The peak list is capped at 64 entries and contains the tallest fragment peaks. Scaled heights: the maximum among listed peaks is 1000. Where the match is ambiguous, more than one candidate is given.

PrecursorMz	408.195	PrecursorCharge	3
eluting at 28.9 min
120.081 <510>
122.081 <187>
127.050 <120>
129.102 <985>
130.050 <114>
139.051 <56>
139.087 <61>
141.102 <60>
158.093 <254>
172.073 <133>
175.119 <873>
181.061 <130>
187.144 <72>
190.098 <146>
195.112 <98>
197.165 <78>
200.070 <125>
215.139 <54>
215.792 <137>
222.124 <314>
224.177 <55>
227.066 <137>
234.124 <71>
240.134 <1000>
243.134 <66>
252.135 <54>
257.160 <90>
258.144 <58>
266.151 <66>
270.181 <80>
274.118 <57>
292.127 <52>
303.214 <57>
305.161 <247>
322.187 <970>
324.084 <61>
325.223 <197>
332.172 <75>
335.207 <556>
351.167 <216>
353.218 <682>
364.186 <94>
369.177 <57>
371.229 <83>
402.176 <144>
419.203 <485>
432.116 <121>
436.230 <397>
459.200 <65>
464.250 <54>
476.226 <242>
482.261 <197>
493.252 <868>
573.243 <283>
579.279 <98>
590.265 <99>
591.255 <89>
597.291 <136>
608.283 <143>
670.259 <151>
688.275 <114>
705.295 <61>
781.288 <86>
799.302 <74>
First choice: EKIEDN[Deamidated]GNFR
How sure: secure
Modified residues: deamidation on N6
Molecular formula: C51H79N15O20
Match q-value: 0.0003
Annotation: [(240.13, "b2-H2O"), (322.19, "y2"), (175.12, "y1"), (493.25, "y4"), (353.22, "b3-H2O"), (120.08, "F immonium"), (419.20, "y3-NH3"), (436.23, "y3"), (158.09, "y1-NH3"), (305.16, "y2-NH3"), (476.23, "y4-NH3"), (482.26, "b4-H2O"), (608.28, "y5"), (597.29, "b5-H2O"), (172.07, "int. GN"), (591.26, "y5-NH3"), (371.23, "b3"), (243.13, "int. IE"), (705.30, "y6-H2O"), (258.14, "b2"), (215.14, "int. IE-CO")]

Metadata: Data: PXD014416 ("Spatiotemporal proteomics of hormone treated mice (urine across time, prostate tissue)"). Taxon: Mus musculus. Sample conditions: material: urine; treatment: untreated (before hormone pellet); time: 0 weeks. The enzyme used for digestion was trypsin. Precursors were fragmented using HCD; instrument: Q Exactive.